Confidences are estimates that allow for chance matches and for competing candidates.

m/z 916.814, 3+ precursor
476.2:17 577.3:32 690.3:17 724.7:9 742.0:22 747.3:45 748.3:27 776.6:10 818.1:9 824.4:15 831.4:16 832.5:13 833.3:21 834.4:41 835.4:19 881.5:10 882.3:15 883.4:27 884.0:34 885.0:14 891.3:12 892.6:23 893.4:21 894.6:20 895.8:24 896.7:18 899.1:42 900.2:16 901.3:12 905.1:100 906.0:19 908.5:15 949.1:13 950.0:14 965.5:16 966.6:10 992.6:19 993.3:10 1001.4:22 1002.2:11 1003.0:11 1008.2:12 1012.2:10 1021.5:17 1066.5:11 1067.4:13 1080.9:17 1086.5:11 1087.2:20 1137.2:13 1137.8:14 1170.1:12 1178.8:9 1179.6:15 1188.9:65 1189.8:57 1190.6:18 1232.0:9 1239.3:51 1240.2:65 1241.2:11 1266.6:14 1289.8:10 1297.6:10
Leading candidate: [+57.0215]-LTTPTYGDLNHLVSLTMSGITTSLR (confidence 0.80) or another sequence or form (confidence 0.20)
Neutral mass: 2747.420 Da
Assigned peaks: 476.2: y4, 577.3: y5, 690.3: y6, 742.0: b13(2+), 747.3: y7, 748.3: y7 isotope, 834.4: y8, 835.4: y8 isotope, 892.6: b16(2+), 965.5: y9, 966.6: y9 isotope, 1001.4: b18(2+) or b9-H2O, 1008.2: y19(2+), 1066.5: y10, 1086.5: b20(2+), 1137.2: b21(2+), 1179.6: y11, 1188.9: y22(2+), 1239.3: y23(2+), 1266.6: y12, 1289.8: y24(2+)

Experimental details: Proteolysis: trypsin. Peptides were fragmented with CID. The fragment scans are low resolution (about ±0.5 m/z).